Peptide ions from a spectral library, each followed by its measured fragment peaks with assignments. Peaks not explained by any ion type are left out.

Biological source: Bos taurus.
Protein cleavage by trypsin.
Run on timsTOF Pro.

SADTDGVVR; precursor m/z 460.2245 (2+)
274.186 : 89 y2 / 323.679 : 30 y6^2+ / 430.275 : 347 y4 / 545.300 : 444 y5 /
628.340 : 53 y6-H2O / 646.346 : 837 y6 / 743.361 : 320 y7-H2O / 761.374 : 1000 y7 /
832.409 : 45 y8
Reliability: confident

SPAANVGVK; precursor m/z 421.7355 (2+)
256.128 : 16 b3 / 257.124 : 20 AAN internal / 303.197 : 104 y3 / 327.164 : 16 b4 /
342.174 : 39 ANVG internal / 402.266 : 60 y4 / 413.213 : 56 a5 / 441.204 : 35 b5 /
453.245 : 20 PAANV internal / 499.286 : 29 y5-NH3 / 510.263 : 43 PAANVG internal / 512.278 : 44 a6 /
516.307 : 84 y5 / 540.273 : 17 b6 / 587.346 : 306 y6 / 641.353 : 29 y7-NH3 /
658.381 : 1000 y7 / 755.434 : 313 y8
Reliability: confident

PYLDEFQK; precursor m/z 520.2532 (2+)
229.115 : 55 LD internal / 249.160 : 53 YL-CO internal / 257.160 : 75 y2-H2O / 258.140 : 53 y2-NH3 /
261.122 : 147 b2 / 275.173 : 67 y2 / 277.115 : 51 EF internal / 277.154 : 55 YL internal /
358.157 : 120 LDE internal / 374.206 : 91 b3 / 392.144 : 146 DEF internal / 392.179 : 96 YLD internal /
422.234 : 396 y3 / 489.227 : 238 b4 / 533.270 : 58 y4-H2O / 534.246 : 158 y4-NH3 /
551.276 : 169 y4 / 618.275 : 249 b5 / 666.302 : 533 y5 / 765.337 : 67 b6 /
779.387 : 1000 y6 / 942.450 : 850 y7
Reliability: confident

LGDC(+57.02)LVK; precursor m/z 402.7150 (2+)
246.182 : 57 y2 / 341.255 : 73 y3-H2O / 359.262 : 52 y3 / 373.191 : 33 C(+57.02)LV internal /
446.169 : 76 b4 / 519.291 : 88 y4 / 634.320 : 218 y5 / 691.341 : 1000 y6
Reliability: confident